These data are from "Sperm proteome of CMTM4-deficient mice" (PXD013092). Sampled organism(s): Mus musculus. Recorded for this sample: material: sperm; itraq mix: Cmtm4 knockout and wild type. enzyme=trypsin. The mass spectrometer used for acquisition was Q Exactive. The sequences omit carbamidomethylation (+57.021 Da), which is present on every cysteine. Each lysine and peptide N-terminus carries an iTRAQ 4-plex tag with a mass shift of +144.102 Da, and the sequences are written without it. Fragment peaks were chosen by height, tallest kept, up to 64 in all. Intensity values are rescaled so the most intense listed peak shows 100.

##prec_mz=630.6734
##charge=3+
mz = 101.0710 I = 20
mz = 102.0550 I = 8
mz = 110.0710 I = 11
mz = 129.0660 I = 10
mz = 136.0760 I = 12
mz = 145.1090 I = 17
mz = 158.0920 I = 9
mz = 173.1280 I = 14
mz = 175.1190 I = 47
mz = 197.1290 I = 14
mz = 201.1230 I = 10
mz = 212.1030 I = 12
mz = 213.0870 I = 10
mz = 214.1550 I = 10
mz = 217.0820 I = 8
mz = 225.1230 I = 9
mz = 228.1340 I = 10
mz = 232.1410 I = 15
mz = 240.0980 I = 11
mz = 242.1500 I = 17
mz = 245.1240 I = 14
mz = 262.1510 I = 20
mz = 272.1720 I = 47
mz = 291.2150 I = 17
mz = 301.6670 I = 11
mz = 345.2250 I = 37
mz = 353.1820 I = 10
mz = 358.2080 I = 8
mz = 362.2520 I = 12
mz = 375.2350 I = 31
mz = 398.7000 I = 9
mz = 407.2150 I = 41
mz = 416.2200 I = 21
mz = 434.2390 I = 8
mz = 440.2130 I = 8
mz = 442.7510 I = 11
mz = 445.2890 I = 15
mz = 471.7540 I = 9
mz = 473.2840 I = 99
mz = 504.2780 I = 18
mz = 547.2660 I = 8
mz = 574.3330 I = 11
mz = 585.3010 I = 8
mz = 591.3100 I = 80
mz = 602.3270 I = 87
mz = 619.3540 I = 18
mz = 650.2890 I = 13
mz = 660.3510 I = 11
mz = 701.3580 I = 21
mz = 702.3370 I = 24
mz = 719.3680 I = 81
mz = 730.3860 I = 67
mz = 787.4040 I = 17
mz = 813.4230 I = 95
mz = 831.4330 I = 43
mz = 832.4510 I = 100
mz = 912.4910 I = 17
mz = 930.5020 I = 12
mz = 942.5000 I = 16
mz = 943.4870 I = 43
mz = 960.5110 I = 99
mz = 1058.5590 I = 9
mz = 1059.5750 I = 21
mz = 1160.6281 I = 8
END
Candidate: SLQEQTVQLQSELSR - 99%
Chemical formula: C76[13C]3H136N23[15N]O29 | Precursor error: +0.4 ppm | Bond coverage: 14 of 14 | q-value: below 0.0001 | Measured neutral mass: 1888.998 Da | Order not shown by the fragments: none
Ions assigned:
- y7, 832.45
- b3, 473.28
- y8, 960.51
- b6-H2O, 813.42
- b4, 602.33
- y6, 719.37
- y5, 591.31
- b5, 730.39
- y1, 175.12
- b6, 831.43
- y8-NH3, 943.49
- b2, 345.23
- y3, 375.24
- y6-NH3, 702.34
- y6-H2O, 701.36
- y9, 1059.58
- imm(Q), 101.07
- y2, 262.15
- y4, 504.28
- b7-H2O, 912.49
- internal-LQ, 242.15
- tag ion, 145.11
- y8-H2O, 942.50
- b1, 232.14
- a3, 445.29
- internal-TV-CO, 173.13
- y2-NH3, 245.12
- b7, 930.50
- a4, 574.33
- internal-TV, 201.12
- internal-LQ-CO, 214.16
- internal-VQ, 228.13
- b8, 1058.56
- y1-NH3, 158.09
- y8-H2O++, 471.75
- y10, 1160.63
- b4-NH3, 585.30
- y3-NH3, 358.21
- imm(E), 102.06
- internal-SE, 217.08